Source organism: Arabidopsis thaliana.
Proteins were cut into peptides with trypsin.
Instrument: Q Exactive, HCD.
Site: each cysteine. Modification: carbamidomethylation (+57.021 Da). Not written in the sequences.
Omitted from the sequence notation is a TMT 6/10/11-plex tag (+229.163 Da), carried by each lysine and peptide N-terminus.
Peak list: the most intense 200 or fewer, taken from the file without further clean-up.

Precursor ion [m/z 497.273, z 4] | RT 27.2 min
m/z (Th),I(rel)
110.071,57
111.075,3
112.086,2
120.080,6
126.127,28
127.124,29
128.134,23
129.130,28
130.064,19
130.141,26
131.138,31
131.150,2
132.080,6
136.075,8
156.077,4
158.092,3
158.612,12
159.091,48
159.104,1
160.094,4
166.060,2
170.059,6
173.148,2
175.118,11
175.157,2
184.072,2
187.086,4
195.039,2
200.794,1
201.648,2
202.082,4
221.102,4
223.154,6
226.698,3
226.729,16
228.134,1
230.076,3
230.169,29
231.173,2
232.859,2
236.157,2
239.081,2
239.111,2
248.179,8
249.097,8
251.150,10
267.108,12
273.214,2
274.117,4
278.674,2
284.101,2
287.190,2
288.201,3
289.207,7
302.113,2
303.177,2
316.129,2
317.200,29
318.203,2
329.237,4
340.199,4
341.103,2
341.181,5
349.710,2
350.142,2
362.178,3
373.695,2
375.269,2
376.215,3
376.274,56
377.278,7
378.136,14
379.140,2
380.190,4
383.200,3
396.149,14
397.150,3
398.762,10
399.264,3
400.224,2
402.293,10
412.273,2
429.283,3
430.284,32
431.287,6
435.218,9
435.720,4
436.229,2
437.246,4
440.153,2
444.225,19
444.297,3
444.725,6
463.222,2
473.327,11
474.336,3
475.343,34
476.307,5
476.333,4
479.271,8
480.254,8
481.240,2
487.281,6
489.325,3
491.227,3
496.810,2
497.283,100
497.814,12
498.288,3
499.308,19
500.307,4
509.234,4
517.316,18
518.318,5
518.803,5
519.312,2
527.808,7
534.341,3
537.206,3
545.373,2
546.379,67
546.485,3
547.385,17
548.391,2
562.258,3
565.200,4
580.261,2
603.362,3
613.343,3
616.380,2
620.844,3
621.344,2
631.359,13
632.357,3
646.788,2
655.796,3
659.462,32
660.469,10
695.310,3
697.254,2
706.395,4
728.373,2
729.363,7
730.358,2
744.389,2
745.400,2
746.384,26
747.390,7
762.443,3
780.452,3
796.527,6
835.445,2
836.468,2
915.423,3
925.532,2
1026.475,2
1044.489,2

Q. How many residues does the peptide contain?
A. 13 amino acid residues.

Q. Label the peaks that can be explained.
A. 110.071 -> Imm-H, 111.075 -> Imm-H+i, 126.127 -> reporter ion, 127.124 -> reporter ion, 128.134 -> reporter ion, 129.130 -> reporter ion, 130.141 -> reporter ion, 131.138 -> reporter ion, 131.150 -> reporter ion, 159.091 -> Imm-W, 160.094 -> Imm-W+i, 184.072 -> internal-SN-H2O, 202.082 -> internal-SN, 223.154 -> internal-HL-CO, 230.076 -> internal-ND, 230.169 -> whole tag, 231.173 -> whole tag+i, 239.111 -> internal-EH-CO, 249.097 -> internal-EH-H2O, 251.150 -> internal-HL, 267.108 -> internal-EH, 274.117 -> internal-DW-CO, 289.207 -> a1, 302.113 -> internal-DW, 316.129 -> internal-WE, 317.200 -> b1, 318.203 -> b1+i, 362.178 -> internal-EHL-H2O, 376.274 -> y1, 377.278 -> y1+i, 378.136 -> internal-EEH-H2O, 379.140 -> internal-EEH-H2O+i, 380.190 -> internal-EHL, 396.149 -> internal-EEH, 397.150 -> internal-EEH+i, 398.762 -> y5^2, 399.264 -> y5^2+i, 402.293 -> a2, 412.273 -> b2-H2O, 430.284 -> b2, 431.287 -> b2+i, 475.343 -> y2, 489.325 -> a3, 499.308 -> b3-H2O, 500.307 -> b3-H2O+i, 509.234 -> internal-EEHL, 517.316 -> b3, 518.318 -> b3+i, 518.803 -> y7-H2O^2, 519.312 -> y7-H2O^2+i, 527.808 -> y7^2, 546.379 -> y3, 547.385 -> y3+i, 548.391 -> y3+2i, 603.362 -> a4, 613.343 -> b4-H2O, 620.844 -> y8^2, 621.344 -> y8^2+i, 631.359 -> b4, 632.357 -> b4+i, 655.796 -> b9-NH3^2, 659.462 -> y4, 660.469 -> y4+i, 728.373 -> b5-H2O, 729.363 -> b5-NH3, 730.358 -> b5-NH3+i, 746.384 -> b5, 747.390 -> b5+i, 796.527 -> y5, 835.445 -> y12^2, 1044.489 -> b7-NH3

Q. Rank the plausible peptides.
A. SLSNDWEEHLAVK (0.99)

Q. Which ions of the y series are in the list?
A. y1, y2, y3, y4, y5, y7, y8 and y12.